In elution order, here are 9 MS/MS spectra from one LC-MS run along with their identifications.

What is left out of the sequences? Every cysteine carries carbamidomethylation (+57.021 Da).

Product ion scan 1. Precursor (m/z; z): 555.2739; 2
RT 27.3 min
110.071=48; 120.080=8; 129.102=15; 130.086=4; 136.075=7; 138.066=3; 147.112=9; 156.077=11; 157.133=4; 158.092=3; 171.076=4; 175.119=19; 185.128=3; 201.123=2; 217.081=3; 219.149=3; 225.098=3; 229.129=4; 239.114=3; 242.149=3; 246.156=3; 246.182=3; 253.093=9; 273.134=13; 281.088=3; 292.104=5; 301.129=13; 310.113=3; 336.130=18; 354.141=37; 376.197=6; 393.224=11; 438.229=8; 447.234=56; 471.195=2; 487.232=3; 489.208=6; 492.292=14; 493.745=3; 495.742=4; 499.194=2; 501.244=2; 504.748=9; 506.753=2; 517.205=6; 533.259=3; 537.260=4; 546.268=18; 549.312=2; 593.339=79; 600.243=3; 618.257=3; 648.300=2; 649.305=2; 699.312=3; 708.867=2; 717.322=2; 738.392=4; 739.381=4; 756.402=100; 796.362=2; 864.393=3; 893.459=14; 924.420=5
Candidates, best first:
#1 TDHYTVFAR: 0.99
Peak labels: 756.40: y6+ | 593.34: y5+ | 447.23: y7++ | 110.07: imm H | 354.14: b3+ | 175.12: y1+ | 336.13: b3-H2O+ | 546.27: parent-H2O++ | 893.46: y7+ | 492.29: y4+ | 301.13: int HY | 273.13: int HY-CO | 393.22: y3+ | 253.09: int DH | 504.75: y8++ | 120.08: imm F | 438.23: y7-H2O++ | 136.08: imm Y | 489.21: a4+ | 517.21: b4+ | 376.20: y3-NH3+ | 495.74: y8-H2O++ | 738.39: y6-H2O+ | 229.13: y2-NH3+ | 739.38: y6-NH3+ | 246.16: y2+ | 600.24: b5-H2O+ | 699.31: b6-H2O+ | 618.26: b5+ | 217.08: b2+ | 864.39: b7+ | 158.09: y1-NH3+ | 225.10: int DH-CO | 499.19: b4-H2O+ | 201.12: int TV | 501.24: int HYTV | 717.32: b6+

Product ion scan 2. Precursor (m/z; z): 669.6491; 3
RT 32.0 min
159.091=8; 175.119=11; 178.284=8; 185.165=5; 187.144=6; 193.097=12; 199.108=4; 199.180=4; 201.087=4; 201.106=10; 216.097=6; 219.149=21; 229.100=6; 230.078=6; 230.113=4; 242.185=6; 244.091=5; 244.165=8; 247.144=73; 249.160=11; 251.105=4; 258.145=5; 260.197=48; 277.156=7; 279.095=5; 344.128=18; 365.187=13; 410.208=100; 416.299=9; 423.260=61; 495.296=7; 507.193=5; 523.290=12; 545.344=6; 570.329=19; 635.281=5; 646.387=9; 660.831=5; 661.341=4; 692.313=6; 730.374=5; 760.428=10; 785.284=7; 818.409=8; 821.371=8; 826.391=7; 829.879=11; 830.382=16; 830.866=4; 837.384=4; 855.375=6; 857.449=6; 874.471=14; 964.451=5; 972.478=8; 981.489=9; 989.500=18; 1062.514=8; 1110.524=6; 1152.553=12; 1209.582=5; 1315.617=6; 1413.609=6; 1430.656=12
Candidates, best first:
#1 GYKPMDYYDNNTELRK: 0.99
Peak labels: 989.50: y8+ | 344.13: int PMD | 830.38: y13++ isotope | 874.47: y7+ | 1152.55: y9+ | 193.10: a2+ | 1430.66: y11+ | 829.88: y13++ | 760.43: y6+ | 646.39: y5+ | 416.30: y3+ | 972.48: y8-NH3+ | 821.37: y13-NH3++ | 785.28: int PMDYYD | 545.34: y4+ | 855.38: b7+ | 1315.62: y10+ | 1413.61: y11-NH3+ | 692.31: b6+ | 857.45: y7-NH3+ | 507.19: int PMDY

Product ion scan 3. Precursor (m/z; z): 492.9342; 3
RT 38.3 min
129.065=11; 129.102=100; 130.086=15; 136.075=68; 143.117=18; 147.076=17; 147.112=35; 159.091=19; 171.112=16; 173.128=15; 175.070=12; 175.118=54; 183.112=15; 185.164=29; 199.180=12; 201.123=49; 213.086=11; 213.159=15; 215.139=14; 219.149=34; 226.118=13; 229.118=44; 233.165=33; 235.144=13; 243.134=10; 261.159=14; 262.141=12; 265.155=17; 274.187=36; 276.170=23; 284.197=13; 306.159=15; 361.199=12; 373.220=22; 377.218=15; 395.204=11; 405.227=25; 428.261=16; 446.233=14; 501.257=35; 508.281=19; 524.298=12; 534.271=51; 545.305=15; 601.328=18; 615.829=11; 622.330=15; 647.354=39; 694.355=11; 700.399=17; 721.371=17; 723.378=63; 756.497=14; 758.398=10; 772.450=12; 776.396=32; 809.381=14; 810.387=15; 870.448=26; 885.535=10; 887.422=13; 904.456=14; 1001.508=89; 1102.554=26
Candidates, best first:
#1 VFKTPQELEVMR: 0.99
Peak labels: 1001.51: y8+ | 175.12: y1+ | 534.27: y4+ | 647.35: y5+ | 501.26: y8++ | 219.15: a2+ | 776.40: y6+ | 1102.55: y9+ | 405.23: y3+ | 306.16: y2+ | 377.22: int FKT | 904.46: y7+ | 887.42: y7-NH3+ | 615.83: y10++

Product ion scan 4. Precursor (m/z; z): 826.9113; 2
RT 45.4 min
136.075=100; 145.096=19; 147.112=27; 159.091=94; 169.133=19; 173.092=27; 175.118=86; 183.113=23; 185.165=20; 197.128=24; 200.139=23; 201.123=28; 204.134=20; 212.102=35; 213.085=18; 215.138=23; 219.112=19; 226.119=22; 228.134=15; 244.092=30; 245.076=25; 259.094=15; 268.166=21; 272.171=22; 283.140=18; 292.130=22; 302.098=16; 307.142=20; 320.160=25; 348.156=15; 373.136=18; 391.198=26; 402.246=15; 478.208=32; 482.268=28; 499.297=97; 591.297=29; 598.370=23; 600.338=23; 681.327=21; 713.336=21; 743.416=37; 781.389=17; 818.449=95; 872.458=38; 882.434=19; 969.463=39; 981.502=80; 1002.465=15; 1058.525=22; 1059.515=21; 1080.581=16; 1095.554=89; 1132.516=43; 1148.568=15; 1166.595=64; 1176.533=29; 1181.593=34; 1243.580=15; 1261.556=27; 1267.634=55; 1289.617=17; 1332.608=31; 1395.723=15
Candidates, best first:
#1 WAQTANYGYVPNLR: 0.99
Peak labels: 136.08: imm Y | 499.30: y4+ | 818.45: y7+ | 159.09: imm W | 1095.55: y9+ | 175.12: y1+ | 981.50: y8+ | 1166.60: y10+ | 1267.63: y11+ | 212.10: int PN | 482.27: y4-NH3+ | 173.09: int TA | 320.16: int GYV | 197.13: int VP | 598.37: y5+ | 200.14: int NL-CO | 145.10: int TA-CO | 169.13: int VP-CO | 402.25: y3+ | 228.13: int NL

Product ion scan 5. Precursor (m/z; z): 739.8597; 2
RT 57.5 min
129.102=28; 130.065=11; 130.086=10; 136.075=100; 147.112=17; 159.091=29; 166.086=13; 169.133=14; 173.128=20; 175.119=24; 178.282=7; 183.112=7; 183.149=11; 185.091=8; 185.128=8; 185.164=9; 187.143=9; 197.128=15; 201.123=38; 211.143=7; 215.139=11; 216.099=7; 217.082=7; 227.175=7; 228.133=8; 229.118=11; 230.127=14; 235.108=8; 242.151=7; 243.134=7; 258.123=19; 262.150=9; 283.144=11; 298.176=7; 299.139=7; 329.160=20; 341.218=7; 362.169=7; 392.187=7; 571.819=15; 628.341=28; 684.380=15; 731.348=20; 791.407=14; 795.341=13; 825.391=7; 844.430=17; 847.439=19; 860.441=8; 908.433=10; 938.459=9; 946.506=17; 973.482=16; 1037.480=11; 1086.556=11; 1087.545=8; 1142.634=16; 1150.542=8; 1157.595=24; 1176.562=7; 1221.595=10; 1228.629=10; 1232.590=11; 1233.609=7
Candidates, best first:
#1 WAALELWM(+15.99)AESR: 0.98
Peak labels: 159.09: imm W | 1157.60: y10-CH4SO+ | 175.12: y1+ | 731.35: parent-NH3++ | 329.16: b3+ | 258.12: b2+ | 844.43: y7-CH4SO+ | 684.38: b6+ | 230.13: a2+ | 795.34: y6+ | 1037.48: y8+ | 1086.56: y9-CH4SO+ | 1228.63: y11-CH4SO+ | 1221.60: y10+ | 908.43: y7+ | 262.15: y2+ | 1150.54: y9+

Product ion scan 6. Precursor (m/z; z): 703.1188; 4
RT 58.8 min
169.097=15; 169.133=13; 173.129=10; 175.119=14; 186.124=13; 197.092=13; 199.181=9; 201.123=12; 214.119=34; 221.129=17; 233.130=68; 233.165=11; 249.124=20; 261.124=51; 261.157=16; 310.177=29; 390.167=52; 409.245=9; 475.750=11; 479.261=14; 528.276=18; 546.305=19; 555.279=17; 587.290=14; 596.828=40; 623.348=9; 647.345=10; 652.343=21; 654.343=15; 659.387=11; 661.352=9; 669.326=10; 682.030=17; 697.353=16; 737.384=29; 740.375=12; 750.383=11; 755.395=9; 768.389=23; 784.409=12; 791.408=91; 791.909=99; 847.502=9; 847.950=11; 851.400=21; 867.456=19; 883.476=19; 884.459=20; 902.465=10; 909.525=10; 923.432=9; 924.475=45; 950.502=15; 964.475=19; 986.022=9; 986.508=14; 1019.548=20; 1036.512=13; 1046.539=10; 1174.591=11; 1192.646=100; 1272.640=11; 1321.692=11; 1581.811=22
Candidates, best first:
#1 VNPDGTLAVTFIPYEPGEHLIHVYK: 0.99
Peak labels: 1192.65: y10+ | 791.91: y13++ isotope | 791.41: y13++ | 390.17: int PYE | 596.83: y10++ | 214.12: b2+ | 310.18: y2+ | 768.39: b8+ | 1581.81: y13+ | 652.34: y11-H2O++ | 546.31: y4+ | 867.46: b9+ | 555.28: int PDGTLA | 697.35: b7+ | 950.50: b10-H2O+ | 197.09: b2-NH3+ | 186.12: a2+ | 1321.69: y11+ | 659.39: y5+ | 750.38: b8-H2O+ | 847.95: y14++ | 909.53: y7+ | 661.35: y11++ | 409.25: y3+

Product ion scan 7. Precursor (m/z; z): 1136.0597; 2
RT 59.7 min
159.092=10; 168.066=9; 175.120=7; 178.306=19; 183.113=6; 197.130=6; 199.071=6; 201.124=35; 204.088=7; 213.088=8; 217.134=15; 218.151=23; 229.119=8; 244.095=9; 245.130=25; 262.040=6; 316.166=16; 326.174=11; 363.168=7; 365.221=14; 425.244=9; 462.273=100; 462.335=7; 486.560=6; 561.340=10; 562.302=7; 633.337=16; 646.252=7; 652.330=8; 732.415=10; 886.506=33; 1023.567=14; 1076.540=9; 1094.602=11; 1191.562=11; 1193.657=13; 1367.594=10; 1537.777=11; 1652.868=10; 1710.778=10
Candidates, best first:
#1 EVADGFDGTWVAHPDLVPFAK: 0.99
Peak labels: 462.27: y4+ | 201.12: a2+ | 886.51: y8+ | 245.13: int PF | 218.15: y2+ | 316.17: int PFA | 217.13: int PF-CO | 1023.57: y9+ | 365.22: y3+ | 326.17: int PDL | 1094.60: y10+ | 1367.59: b13-H2O+ | 561.34: y5+ | 1710.78: b16+ | 159.09: imm W | 425.24: int PDLV | 244.10: int ADG | 213.09: int PD | 229.12: b2+ | 197.13: int VP

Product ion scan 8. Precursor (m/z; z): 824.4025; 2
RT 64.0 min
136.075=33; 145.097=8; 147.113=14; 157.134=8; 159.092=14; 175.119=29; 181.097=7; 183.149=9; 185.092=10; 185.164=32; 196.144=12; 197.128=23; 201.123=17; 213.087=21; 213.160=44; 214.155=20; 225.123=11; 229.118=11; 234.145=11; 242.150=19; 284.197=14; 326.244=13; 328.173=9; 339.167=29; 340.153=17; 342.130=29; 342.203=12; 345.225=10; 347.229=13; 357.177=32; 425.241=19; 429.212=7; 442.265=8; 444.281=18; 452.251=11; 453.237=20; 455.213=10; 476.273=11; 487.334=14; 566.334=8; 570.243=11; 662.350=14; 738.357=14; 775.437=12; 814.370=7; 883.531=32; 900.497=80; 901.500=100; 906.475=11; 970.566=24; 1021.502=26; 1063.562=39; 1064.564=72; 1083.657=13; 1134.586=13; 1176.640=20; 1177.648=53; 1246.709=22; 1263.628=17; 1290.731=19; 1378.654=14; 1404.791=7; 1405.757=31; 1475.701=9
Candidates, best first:
#1 ATPDEIDMLWELSK: 0.99
Peak labels: 1021.50: y8+ | 242.15: a3+ | 1263.63: y10+ | 662.35: y5+ | 147.11: y1+ | 159.09: imm W | 1378.65: y11+ | 738.36: y12++ | 347.23: y3+ | 1134.59: y9+ | 775.44: y6+ | 234.15: y2+ | 906.48: y7+ | 476.27: y4+ | 1475.70: y12+ | 145.10: a2+

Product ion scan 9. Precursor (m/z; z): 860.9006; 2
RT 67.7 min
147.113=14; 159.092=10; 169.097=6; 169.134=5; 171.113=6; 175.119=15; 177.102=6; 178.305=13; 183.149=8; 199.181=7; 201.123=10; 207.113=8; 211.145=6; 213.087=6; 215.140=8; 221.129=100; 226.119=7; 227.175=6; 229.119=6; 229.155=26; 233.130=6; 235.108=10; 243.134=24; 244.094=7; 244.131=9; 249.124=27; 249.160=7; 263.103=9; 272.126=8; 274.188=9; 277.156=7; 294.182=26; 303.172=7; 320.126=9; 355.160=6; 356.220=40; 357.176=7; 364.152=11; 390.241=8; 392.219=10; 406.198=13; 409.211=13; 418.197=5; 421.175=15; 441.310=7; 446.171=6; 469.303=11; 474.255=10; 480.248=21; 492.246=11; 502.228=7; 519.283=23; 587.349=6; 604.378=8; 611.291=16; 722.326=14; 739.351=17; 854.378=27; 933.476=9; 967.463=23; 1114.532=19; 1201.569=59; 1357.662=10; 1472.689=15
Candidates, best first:
#1 TFDGVSFLDQMADFK: 0.99
Peak labels: 221.13: a2+ | 1201.57: y10+ | 249.12: b2+ | 854.38: y7+ | 294.18: y2+ | 967.46: y8+ | 480.25: y4+ | 1114.53: y9+ | 739.35: y6+ | 611.29: y5+ | 1472.69: y13+ | 421.18: b4+ | 147.11: y1+ | 722.33: y6-NH3+ | 409.21: y3+ | 364.15: b3+ | 1357.66: y12+ | 235.11: int SF | 201.12: int LD-CO | 263.10: int FD | 320.13: int FDG | 244.13: int GVS | 272.13: int DGV | 207.11: int SF-CO | 244.09: int DQ | 226.12: int GVS-H2O | 277.16: y2-NH3+ | 502.23: b5-H2O+ | 446.17: int DQMA | 229.12: int LD

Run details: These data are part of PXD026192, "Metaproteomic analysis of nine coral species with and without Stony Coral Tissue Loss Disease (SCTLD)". Sample details: organism: Meandrina meandrites; material: coral nubbin (tissue with skeleton). The proteins had been digested by trypsin. Instrument: Orbitrap Fusion Lumos.